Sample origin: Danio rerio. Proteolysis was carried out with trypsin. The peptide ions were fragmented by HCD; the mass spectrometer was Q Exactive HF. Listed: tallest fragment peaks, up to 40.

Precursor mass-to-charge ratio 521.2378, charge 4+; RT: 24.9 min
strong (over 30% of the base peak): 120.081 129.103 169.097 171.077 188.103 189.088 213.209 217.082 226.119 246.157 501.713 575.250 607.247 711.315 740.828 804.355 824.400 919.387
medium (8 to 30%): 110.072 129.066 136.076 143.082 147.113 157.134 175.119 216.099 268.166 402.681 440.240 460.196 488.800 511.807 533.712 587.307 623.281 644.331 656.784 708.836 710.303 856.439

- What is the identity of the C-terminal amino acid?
  R, arginine.

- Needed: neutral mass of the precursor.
  In daltons, 2080.922, from (m/z − 1.00728) × 4.

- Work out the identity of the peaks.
  110.072 (imm(H)) | 120.081 (imm(F)) | 169.097 (internal PA) | 175.119 (y1) | 188.103 (a2) | 216.099 (b2) | 246.157 (y2) | 268.166 (internal PAV) | 402.681 (y6²⁺) | 440.240 (y3) | 460.196 (y7²⁺) | 501.713 (y8-CH4SO²⁺) | 533.712 (y8²⁺) | 575.250 (y9-CH4SO²⁺) | 587.307 (y4) | 607.247 (y9²⁺) | 644.331 (y5) | 656.784 (y10²⁺) | 740.828 (y12²⁺) | 804.355 (y6) | 919.387 (y7)

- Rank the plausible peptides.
  NTGSNKPAVFM(+15.99)DC(+57.02)GFH(+57.02)AR
Confidence: 0.90

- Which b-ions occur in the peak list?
  b2.